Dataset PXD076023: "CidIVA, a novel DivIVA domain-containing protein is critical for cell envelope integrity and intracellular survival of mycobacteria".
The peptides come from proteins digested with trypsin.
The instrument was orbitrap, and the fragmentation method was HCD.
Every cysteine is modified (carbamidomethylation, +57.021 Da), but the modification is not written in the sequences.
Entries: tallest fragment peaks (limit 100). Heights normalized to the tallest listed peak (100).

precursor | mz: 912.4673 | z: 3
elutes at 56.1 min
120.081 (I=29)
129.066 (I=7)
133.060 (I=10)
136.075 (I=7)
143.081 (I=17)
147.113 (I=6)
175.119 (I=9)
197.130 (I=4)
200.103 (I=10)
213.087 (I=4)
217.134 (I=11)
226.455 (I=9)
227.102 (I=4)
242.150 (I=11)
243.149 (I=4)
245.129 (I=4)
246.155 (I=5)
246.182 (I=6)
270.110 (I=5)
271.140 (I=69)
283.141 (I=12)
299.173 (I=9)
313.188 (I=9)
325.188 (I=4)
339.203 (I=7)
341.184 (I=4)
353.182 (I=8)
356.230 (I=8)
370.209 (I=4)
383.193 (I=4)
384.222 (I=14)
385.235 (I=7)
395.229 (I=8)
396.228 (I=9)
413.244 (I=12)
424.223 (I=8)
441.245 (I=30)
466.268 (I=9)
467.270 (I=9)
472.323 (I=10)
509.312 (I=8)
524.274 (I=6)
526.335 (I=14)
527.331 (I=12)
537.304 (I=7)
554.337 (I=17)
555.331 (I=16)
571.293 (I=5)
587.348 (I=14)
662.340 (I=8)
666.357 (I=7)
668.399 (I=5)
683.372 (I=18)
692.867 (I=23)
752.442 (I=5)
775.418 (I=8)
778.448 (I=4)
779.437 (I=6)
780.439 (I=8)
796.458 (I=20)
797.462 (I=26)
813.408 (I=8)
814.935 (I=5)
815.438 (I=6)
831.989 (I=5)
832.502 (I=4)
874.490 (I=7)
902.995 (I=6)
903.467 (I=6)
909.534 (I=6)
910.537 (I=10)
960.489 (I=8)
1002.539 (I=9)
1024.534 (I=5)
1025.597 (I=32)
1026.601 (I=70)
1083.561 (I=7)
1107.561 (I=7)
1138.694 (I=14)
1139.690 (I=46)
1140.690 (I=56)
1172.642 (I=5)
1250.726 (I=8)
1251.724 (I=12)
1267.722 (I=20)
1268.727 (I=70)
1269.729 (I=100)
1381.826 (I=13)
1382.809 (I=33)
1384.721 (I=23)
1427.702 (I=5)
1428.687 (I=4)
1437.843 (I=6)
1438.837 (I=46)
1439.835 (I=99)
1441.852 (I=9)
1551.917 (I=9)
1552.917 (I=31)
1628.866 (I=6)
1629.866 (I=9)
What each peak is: immonium F 120.08 | y13 1384.72 | y13^2 692.87 | y9 1002.54 | b4 299.17 | y15 isotope 1629.87 | y6 662.34 | b11 960.49 | y7 775.42 | b10 813.41 | b12 1107.56 | y8 874.49 | y2 246.18 | y15 1628.87 | y15^2 isotope 815.44 | y1 147.11 | y15^2 814.94 | y11 1172.64
Proposed peptide: VAGAVAASDAFFPFPDGLQVLTEADVK, good
PTMs: none
Theoretical neutral mass: 2734.3854 Da
Intensity explained: 12%
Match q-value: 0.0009
Stretches of unproven order: V1-A4, V5-A10, P13-F14, P15-D16, G17-L18, T22-D25
Further peaks fit a co-eluting peptide: AAQLGIELLPLDDLLAR, 2+, precursor 911.03. Ions: b2 143.08 | y1 175.12 | y2 246.16 | b3 271.14 | b4 384.22 | b5 441.25 | y4 472.32 | b7 683.37 | b8 796.46 | y9 1025.60 | y11 1267.72 | y13 1437.84